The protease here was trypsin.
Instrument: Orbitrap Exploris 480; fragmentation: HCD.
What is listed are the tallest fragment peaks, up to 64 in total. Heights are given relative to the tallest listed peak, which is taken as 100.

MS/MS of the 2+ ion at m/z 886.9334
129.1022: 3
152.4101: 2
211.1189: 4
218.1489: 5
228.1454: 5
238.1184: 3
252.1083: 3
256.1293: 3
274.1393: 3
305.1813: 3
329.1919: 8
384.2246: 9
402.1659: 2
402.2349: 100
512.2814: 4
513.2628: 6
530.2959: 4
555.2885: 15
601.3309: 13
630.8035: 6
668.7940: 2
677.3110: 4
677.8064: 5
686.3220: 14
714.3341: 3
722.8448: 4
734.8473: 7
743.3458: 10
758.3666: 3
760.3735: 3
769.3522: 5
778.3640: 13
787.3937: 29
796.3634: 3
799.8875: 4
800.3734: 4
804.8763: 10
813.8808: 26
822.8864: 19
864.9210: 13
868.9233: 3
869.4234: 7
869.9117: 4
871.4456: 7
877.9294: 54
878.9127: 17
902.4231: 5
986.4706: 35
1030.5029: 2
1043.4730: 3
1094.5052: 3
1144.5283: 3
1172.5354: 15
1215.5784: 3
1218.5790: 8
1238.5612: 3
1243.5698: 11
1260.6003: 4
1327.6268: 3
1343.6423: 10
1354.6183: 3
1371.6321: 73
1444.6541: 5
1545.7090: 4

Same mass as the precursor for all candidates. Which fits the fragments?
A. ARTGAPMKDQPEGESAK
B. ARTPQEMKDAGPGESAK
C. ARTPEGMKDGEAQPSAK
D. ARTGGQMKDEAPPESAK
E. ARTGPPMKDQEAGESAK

ARTPEGMKDGEAQPSAK, choice C. Count the b and y ions that match: 10 for A, 10 for B, 25 for C, 10 for D and 10 for E.

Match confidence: confident, 99%
Peak labels: 129.1022: y1-H2O; 211.1189: b2-NH3; 218.1489: y2; 228.1454: b2; 238.1184: internal-PSA-H2O; 256.1293: internal-PSA; 305.1813: y3; 329.1919: b3; 384.2246: y4-H2O; 402.2349: y4; 512.2814: y5-H2O; 513.2628: y5-NH3; 530.2959: y5; 555.2885: b5; 601.3309: y6; 677.3110: b13-H2O²⁺; 677.8064: b13-NH3²⁺; 686.3220: b13²⁺; 714.3341: y14-NH3²⁺; 722.8448: y14²⁺; 734.8473: b14²⁺; 743.3458: b7; 769.3522: b15-H2O²⁺; 778.3640: b15²⁺; 787.3937: y8; 804.8763: b16-H2O²⁺; 813.8808: b16²⁺; 871.4456: b8; 877.9294: p-H2O²⁺; 902.4231: y9; 986.4706: b9; 1030.5029: y10; 1144.5283: y11-NH3; 1172.5354: b11; 1215.5784: a12; 1218.5790: y12; 1243.5698: b12; 1343.6423: a13; 1354.6183: b13-NH3; 1371.6321: b13; 1444.6541: y14; 1545.7090: y15